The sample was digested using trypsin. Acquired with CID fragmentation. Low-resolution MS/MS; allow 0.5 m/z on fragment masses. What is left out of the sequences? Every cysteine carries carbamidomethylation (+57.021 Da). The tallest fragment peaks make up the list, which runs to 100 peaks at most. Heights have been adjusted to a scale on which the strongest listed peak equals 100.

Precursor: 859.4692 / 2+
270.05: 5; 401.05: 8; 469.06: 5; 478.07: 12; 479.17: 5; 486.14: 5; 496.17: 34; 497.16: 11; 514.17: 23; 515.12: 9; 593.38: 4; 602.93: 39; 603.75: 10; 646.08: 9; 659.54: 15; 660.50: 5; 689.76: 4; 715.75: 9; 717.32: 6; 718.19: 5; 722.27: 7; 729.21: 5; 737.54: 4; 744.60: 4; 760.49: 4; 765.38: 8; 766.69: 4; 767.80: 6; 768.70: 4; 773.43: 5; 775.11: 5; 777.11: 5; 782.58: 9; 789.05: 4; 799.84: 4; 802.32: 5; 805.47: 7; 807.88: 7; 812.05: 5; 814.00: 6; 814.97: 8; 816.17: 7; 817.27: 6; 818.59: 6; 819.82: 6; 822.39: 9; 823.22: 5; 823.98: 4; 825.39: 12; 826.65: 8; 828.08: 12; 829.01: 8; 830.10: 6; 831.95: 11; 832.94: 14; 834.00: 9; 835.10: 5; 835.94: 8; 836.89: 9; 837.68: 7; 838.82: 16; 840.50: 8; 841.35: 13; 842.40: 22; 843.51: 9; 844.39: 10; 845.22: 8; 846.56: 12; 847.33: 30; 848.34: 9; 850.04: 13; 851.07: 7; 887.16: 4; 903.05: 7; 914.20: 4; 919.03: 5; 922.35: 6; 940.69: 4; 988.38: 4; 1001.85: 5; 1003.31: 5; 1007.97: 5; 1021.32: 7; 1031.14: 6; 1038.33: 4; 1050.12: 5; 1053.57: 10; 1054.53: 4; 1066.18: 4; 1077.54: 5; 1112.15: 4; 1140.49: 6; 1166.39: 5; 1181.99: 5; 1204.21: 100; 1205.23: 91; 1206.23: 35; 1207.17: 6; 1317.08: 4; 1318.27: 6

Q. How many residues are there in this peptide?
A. It contains 15 residues.

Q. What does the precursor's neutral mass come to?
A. 1716.924 Da; that is (m/z − 1.00728) times 2.

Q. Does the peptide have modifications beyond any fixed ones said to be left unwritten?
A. No, none.

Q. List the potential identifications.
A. TSVLLPGFQQDLIMR (very high)

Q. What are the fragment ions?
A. 270.05 [b3-H2O+]; 401.05 [b4+]; 496.17 [b5-H2O+]; 497.16 [b5-H2O+ M+1]; 514.17 [b5+ or y4-H2O+]; 593.38 [b6-H2O+]; 602.93 [y10++]; 659.54 [y11++]; 715.75 [y12++]; 1053.57 [b10-H2O+]

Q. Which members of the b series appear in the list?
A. b4.

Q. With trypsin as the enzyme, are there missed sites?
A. None were missed.

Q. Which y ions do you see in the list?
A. y10, y11 and y12.

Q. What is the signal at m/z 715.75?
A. For m/z 715.75, the assignment is y12++: the last 12 residues (LLPGFQQDLIMR), charge 2+.